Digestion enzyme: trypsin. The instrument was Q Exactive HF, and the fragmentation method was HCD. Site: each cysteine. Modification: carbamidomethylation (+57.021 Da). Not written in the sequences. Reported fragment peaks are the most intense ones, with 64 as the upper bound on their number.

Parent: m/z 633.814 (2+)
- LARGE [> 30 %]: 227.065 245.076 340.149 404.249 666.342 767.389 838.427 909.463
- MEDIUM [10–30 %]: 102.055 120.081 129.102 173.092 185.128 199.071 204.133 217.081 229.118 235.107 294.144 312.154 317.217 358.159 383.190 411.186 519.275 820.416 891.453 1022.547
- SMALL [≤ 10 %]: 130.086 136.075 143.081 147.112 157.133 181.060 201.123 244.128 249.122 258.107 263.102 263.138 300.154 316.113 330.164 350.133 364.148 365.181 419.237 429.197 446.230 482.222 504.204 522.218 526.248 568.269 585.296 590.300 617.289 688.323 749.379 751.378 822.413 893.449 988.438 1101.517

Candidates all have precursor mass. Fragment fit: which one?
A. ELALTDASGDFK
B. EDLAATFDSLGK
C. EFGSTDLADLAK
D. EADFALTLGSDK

Option B.

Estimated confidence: 0.99
Interpreted peaks:
  147.112 y1
  204.133 y2
  317.217 y3
  404.249 y4
  519.275 y5
  666.342 y6
  767.389 y7
  838.427 y8
  909.463 y9
  1022.547 y10
  245.076 b2
  358.159 b3
  429.197 b4
  129.102 y1-H2O
  130.086 y1-NH3
  749.379 y7-H2O
  820.416 y8-H2O
  891.453 y9-H2O
  446.230 y9-H2O^2
  227.065 b2-H2O
  340.149 b3-H2O
  411.186 b4-H2O
  482.222 b5-H2O
  102.055 a1
  217.081 a2
  330.164 a3
  143.081 internal-AA
  157.133 internal-LA-CO
  173.092 internal-AT
  185.128 internal-LA
  201.123 internal-SL
  229.118 internal-DL
  235.107 internal-FD-CO
  244.128 internal-AAT
  249.122 internal-TF
  263.102 internal-FD
  300.154 internal-DLA
  350.133 internal-FDS
  364.148 internal-TFD
  120.081 Imm-F